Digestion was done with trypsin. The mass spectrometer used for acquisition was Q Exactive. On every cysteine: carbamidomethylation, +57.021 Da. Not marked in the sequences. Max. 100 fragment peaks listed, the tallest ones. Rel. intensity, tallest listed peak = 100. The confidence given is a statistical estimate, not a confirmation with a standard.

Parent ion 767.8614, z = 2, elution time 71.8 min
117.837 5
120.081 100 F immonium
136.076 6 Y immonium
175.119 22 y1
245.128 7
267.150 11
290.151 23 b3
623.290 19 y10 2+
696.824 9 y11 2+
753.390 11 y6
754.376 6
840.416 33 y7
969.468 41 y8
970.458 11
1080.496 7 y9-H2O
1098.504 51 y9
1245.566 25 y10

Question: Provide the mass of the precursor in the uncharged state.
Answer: M = (m/z − 1.00728) × 2 = 1533.708 Da.

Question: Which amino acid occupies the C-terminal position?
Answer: Arginine (R)

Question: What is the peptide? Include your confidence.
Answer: AAFFEESGETYKR
Assignment confidence: 0.99

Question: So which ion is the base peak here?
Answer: m/z 120.081 is due to F immonium, that is, the immonium ion of phenylalanine.

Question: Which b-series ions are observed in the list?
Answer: b3.

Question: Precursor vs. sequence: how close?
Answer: The m/z should be 767.8623 in theory, so the error is -1.1 ppm.

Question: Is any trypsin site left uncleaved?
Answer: Missed cleavages: 1; C-terminal to K12.